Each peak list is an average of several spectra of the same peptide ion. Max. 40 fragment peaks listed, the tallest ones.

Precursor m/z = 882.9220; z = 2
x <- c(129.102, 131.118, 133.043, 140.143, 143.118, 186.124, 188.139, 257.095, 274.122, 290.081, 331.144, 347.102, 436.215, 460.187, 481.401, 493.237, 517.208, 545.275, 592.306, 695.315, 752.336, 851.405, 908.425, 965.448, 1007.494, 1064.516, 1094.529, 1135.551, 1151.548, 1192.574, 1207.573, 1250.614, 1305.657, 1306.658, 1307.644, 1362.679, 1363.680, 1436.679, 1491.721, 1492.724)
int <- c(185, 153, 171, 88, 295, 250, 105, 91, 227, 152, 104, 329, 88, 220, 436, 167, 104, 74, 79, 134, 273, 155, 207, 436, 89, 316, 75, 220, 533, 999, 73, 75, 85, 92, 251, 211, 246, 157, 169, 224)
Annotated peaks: 133.043 immonium C(cam), 274.122 b2, 290.081 int C(+57.02)E, 347.102 int C(+57.02)EG, 460.187 b4, 493.237 y5, 592.306 y6, 752.336 y7, 851.405 y8, 965.448 y9, 1064.516 y10, 1135.551 y11, 1192.574 y12, 1305.657 y13, 1306.658 y13 13C, 1362.679 y14, 1363.680 y14 13C, 1491.721 y15, 1492.724 y15 13C
Interpretation: LC(+57.02)EGIGAVNVC(+57.02)VSSSRG
Posterior probability: 99%
Mods: carbamidomethylation on C2 and carbamidomethylation on C11; Elemental formula: C70H121N23O26S2; Monoisotopic mass: 1763.8295 Da; Source protein: Keratin, type II cuticular Hb1 (KRT81, Q14533); Protein's organism: Homo sapiens

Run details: The biological material was derived from Homo sapiens. How were the ions fragmented? By HCD.